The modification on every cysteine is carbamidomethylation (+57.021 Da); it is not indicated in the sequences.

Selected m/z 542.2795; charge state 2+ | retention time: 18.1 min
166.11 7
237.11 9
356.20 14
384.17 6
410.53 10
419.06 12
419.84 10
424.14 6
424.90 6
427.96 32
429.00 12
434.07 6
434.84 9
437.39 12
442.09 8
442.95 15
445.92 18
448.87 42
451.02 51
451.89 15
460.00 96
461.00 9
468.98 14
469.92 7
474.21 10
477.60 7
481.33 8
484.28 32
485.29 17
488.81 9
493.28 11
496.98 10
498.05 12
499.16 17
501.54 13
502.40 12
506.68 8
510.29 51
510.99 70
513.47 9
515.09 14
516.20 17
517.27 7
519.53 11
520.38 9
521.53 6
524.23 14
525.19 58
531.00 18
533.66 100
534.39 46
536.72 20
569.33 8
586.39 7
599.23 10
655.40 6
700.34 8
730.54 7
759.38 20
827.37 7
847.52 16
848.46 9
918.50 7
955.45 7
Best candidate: KKVETNM(ox)AF
Probability correct: 0.99
Modifications: oxidation on M7 | Mass error: +1.3 ppm | Explained intensity: 29% | Cleavages seen: 8 of 8 | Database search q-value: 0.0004 | Organism: Homo sapiens | Specificity: one end was not made by the enzyme | Residues whose order the peaks leave open: none
Peak labels: 166.11 (y1), 237.11 (y2), 356.20 (b3), 384.17 (y3), 460.00 (b8^2), 481.33 (y4-NH3), 498.05 (y4), 533.66 (precursor-H2O^2), 569.33 (b5-NH3), 586.39 (b5), 599.23 (y5), 700.34 (b6), 827.37 (y7), 847.52 (b7), 848.46 (b7 isotope), 918.50 (b8), 955.45 (y8)

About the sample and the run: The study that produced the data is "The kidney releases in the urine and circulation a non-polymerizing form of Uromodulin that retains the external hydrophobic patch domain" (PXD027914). Sample organism: Homo sapiens. Sample conditions: method: Orbitrap Fusion Lumos, chymotrypsin digest, CID. Protease: chymotrypsin. Which fragmentation method? CID. Fragment masses are of low resolution, good to about 0.5 m/z.